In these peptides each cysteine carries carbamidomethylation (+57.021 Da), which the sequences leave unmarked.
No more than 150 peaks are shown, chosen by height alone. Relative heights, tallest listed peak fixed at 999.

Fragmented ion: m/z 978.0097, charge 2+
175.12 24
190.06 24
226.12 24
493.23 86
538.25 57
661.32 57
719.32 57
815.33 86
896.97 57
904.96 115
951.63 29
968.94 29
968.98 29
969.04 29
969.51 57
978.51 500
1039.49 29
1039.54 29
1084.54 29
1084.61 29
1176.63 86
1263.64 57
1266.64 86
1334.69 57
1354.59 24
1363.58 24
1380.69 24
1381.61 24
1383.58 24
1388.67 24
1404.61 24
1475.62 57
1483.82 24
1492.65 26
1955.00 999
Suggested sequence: YLTDKASGTTLDWDKIK
Est. probability: 90%
Modified residues: none; Theoretical neutral mass: 1954.0048 Da; Explained intensity: 53%; Measured neutral mass: 1954.005 Da
Explained peaks: 493.23 is b4, 904.96 is b16 2+, 969.51 is parent-NH3 2+, 1176.63 is y10, 1263.64 is y11, 1266.64 is b12, 1334.69 is y12, 1955.00 is parent

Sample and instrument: Conditions of this sample: organism: Schwanniomyces etchellsii; strain: CECT 11406; material: yeast cells. The proteins underwent trypsin digestion. These spectra were measured on TripleTOF 6600+.